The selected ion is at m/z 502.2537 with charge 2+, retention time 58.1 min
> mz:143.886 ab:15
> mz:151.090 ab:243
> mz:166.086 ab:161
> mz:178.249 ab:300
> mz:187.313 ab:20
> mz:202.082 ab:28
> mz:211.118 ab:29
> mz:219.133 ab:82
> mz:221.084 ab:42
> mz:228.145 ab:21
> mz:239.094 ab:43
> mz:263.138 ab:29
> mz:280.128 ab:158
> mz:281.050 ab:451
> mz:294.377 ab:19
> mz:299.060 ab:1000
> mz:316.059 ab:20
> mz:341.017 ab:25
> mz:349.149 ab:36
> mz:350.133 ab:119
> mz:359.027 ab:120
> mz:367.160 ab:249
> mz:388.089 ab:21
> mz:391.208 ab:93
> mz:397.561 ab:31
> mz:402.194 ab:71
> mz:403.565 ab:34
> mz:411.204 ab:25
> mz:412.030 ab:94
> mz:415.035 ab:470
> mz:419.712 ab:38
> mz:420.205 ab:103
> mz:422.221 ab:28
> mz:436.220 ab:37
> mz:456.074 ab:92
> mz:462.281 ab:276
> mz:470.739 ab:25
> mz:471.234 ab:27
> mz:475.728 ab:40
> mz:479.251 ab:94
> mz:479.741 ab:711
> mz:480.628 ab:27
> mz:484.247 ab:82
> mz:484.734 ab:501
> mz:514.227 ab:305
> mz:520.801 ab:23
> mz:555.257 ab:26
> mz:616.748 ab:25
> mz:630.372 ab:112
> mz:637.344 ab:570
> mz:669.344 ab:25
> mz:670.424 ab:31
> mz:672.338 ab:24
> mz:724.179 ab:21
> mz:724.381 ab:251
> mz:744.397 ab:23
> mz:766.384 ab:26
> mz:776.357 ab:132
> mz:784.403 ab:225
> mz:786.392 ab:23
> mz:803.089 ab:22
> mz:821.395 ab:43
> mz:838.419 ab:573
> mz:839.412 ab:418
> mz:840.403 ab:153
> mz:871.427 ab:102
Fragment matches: {"166.086": "y1 +F", "280.128": "y2 +N", "367.160": "y3 +S", "514.227": "y4 +F", "776.357": "y6 +YV", "228.145": "b2 +AR", "391.208": "b3 +Y", "637.344": "b5 +VF", "724.381": "b6 +S", "838.419": "b7 +N", "419.712": "b7^2+", "349.149": "y3-18", "350.133": "y3-17", "211.118": "b2-17", "821.395": "b7-17"}
Best match: ARYVFSNF
Match confidence: 0.99
Could also be: n/a
Backbone bonds with an ion: 6 of 7; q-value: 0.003; Protein match: Tuberin (TSC2, P49815); Location: 1031-1038; Taxon: Homo sapiens; Precursor neutral mass: 1002.493 Da; Order not shown by the fragments: A1-R2

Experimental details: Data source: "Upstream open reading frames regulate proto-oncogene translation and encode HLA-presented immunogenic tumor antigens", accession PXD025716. The sample material stems from Homo sapiens. Sample conditions: material: CD34-enriched hematopoietic progenitor cells from mobilized blood; clinical group: benign (no hematological malignancy); extract: HLA class I peptides (W6/32 immunoaffinity); method: nano-LC-MS/MS, Orbitrap Fusion Lumos, CID, positive. The peptides went into the measurement without being digested by a protease. Note that fragmentation was by CID.